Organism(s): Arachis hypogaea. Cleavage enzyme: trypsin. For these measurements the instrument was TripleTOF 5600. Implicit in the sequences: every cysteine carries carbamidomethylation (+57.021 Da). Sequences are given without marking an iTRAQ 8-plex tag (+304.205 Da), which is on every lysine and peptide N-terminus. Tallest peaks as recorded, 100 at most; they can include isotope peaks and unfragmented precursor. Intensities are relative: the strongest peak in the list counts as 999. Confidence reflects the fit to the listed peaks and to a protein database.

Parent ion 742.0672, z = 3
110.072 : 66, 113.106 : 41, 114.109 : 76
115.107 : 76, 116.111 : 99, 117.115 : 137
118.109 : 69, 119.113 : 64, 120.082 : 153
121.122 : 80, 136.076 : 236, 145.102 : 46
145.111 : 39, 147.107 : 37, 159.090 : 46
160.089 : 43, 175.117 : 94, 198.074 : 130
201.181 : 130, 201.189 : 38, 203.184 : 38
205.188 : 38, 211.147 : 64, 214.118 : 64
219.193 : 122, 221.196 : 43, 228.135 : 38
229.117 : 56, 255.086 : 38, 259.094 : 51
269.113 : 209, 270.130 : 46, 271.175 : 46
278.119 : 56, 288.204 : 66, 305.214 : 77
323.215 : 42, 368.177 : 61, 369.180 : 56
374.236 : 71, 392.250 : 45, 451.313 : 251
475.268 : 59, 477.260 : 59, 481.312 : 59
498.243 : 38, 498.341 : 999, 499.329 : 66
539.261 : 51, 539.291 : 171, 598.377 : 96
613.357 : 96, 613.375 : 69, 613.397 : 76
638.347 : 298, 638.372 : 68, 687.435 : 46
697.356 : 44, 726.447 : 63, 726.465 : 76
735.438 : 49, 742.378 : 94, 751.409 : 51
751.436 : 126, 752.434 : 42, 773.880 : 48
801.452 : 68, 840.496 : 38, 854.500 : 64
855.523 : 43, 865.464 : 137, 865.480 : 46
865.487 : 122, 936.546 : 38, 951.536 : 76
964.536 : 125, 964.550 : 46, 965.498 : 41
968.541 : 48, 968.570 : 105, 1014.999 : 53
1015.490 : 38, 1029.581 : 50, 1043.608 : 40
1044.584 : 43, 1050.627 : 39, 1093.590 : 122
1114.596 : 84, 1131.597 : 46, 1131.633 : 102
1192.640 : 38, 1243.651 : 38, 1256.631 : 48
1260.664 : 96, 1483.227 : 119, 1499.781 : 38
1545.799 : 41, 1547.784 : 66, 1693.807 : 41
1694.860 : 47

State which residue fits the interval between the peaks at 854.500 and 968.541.
Observed 114.041, residue mass 114.043, matched to asparagine (N).

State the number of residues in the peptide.
A total of 16 residues.

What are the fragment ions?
{"175.12": "y1 +R", "288.20": "y2 +L", "498.34": "y4 +PL", "613.38": "y5 +D", "726.45": "y6 +L", "854.50": "y7 +Q", "968.54": "y8 +N", "1131.63": "y9 +Y", "1260.66": "y10 +E", "392.25": "b1 +S", "539.29": "b2 +M(ox)", "638.35": "b3 +V", "751.44": "b4 +I", "865.48": "b5 +N", "964.55": "b6 +V", "1093.59": "b7 +E", "1256.63": "b8 +Y", "271.18": "y2-NH3", "481.31": "y4-NH3", "951.54": "y8-NH3", "1114.60": "y9-NH3", "1243.65": "y10-NH3", "687.44": "b4-CH4SO", "936.55": "a6", "136.08": "Y immonium", "305.21": "tag ion", "113.11": "reporter ion", "114.11": "reporter ion", "115.11": "reporter ion", "116.11": "reporter ion", "117.12": "reporter ion", "118.11": "reporter ion", "119.11": "reporter ion", "121.12": "reporter ion", "752.43": "b4 iso1"}

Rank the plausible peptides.
SM(ox)VINVEYNQLDPLLR 99%

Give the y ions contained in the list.
y1, y2, y4, y5, y6, y7, y8, y9 and y10.

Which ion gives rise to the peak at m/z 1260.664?
The m/z 1260.664 peak is y10, meaning the last 10 residues (EYNQLDPLLR), charge 1+.

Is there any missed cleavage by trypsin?
It has none.

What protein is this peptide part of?
UTP-monosaccharide-1-phosphate uridylyltransferase (Ahy_A08g038181, A0A445BST8), residues 318 to 333; it is shared, with other genes numbering 1.